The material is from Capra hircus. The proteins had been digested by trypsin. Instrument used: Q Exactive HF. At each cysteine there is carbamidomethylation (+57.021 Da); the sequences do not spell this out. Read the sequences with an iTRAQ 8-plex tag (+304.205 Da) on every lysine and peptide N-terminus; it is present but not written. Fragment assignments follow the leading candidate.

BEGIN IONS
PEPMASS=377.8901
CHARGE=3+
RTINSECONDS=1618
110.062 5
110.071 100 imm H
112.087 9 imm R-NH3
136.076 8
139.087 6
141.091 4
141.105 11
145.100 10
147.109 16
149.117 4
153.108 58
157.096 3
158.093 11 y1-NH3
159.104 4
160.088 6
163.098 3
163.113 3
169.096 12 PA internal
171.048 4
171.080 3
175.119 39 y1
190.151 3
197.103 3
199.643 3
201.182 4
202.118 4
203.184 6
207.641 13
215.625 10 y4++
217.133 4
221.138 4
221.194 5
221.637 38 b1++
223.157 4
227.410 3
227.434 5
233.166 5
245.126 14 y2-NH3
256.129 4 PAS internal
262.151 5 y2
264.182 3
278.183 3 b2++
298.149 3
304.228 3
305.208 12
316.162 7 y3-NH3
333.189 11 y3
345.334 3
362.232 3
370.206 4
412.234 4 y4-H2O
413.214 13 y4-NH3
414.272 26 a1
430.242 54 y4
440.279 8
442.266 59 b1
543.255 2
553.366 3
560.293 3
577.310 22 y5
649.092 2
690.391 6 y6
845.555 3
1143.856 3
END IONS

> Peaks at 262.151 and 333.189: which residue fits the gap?
The difference is 71.038, which corresponds to alanine (A), residue mass 71.037.

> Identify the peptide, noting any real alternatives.
HIFPASR
P(correct): 0.99

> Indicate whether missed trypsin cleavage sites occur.
The peptide contains none.

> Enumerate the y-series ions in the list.
y1, y2, y3, y4, y5 and y6.

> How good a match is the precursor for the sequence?
Computed m/z 377.8907, giving -1.6 ppm error.